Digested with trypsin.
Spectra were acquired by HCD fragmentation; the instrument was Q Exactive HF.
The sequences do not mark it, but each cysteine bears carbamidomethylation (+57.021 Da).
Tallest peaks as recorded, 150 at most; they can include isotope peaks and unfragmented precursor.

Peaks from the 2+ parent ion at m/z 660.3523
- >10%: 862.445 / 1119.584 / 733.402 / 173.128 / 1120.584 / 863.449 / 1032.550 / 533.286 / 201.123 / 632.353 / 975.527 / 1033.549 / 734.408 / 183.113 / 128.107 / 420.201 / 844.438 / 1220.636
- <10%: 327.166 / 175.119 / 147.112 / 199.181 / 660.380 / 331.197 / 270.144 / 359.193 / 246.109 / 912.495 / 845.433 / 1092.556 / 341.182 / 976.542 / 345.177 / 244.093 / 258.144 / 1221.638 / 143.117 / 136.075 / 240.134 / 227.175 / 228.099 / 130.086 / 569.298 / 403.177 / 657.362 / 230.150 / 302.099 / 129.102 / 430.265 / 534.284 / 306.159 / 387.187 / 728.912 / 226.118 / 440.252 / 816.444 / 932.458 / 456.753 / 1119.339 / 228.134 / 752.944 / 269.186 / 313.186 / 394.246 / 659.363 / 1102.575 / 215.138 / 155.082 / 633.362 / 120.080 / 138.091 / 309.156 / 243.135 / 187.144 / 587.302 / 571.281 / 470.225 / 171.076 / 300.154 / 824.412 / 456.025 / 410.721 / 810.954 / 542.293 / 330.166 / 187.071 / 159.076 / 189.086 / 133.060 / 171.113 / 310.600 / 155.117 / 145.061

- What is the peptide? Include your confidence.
  VTSGIETVLNMR (prob. 0.99)

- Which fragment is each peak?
  int(GI-CO) (143.117), int(SG) (145.061), int(TS-H2O) (171.076), int(GI) (171.113), a2 (173.128), y1 (175.119), b2-H2O (183.113), int(TS) (189.086), b2 (201.123), int(IE-CO) (215.138), int(TSG-H2O) (228.099), int(LN) (228.134), int(SGI-H2O) (240.134), int(IE) (243.135), int(TSG) (246.109), int(SGI) (258.144), b3-H2O (270.144), int(GIE) (300.154), y2 (306.159), b4-H2O (327.166), int(ETV) (330.166), b4 (345.177), int(TSGI) (359.193), int(SGIE) (387.187), y3-NH3 (403.177), y3 (420.201), b5-H2O (440.252), y4 (533.286), b6-H2O (569.298), b6 (587.302), y5 (632.353), y5 isotope (633.362), y6 (733.402), y6 isotope (734.408), y7-H2O (844.438), y7-H2O isotope (845.433), y7 (862.445), y7 isotope (863.449), y8 (975.527), y9 (1032.550), y9 isotope (1033.549), y10 (1119.584), y10 isotope (1120.584), y11 (1220.636), y11 isotope (1221.638)

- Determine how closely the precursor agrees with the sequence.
  Taking 660.3530 as the calculated m/z, the error equals -1.1 ppm.

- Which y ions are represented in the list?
  y1, y2, y3, y4, y5, y6, y7, y8, y9, y10 and y11.

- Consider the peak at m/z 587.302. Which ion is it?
  Assignment for m/z 587.302: b6, i.e. the first 6 residues (VTSGIE), charge 1+.